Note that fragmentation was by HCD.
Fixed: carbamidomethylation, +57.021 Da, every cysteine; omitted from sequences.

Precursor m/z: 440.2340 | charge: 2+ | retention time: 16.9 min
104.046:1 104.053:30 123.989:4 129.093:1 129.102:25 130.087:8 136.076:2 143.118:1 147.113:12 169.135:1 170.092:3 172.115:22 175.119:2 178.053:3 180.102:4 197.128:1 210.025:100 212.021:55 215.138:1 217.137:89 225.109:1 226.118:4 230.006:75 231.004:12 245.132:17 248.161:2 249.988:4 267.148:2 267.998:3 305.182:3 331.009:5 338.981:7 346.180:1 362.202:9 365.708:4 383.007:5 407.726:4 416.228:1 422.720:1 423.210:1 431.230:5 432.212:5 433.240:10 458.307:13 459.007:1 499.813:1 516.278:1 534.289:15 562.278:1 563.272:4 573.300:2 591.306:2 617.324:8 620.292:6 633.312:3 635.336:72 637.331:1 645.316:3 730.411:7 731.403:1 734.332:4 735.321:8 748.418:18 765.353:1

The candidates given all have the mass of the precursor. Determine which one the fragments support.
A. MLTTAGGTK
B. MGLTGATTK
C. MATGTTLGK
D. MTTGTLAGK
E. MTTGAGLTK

A
Totals of matched b and y ions: 10 for A, 3 for B, 2 for C, 2 for D and 3 for E.

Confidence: 99%
Peak assignments:
217.14: a2
635.34: y7
104.05: imm M
129.10: y1-H2O
748.42: y8
245.13: b2
534.29: y6
147.11: y1
433.24: y5
362.20: y4
130.09: y1-NH3
617.32: y7-H2O
730.41: y8-H2O
431.23: precursor-H2O++
365.71: y8-H2O++
305.18: y3
248.16: y2
346.18: b3
215.14: int(LT)
516.28: y6-H2O
197.13: int(LT-H2O)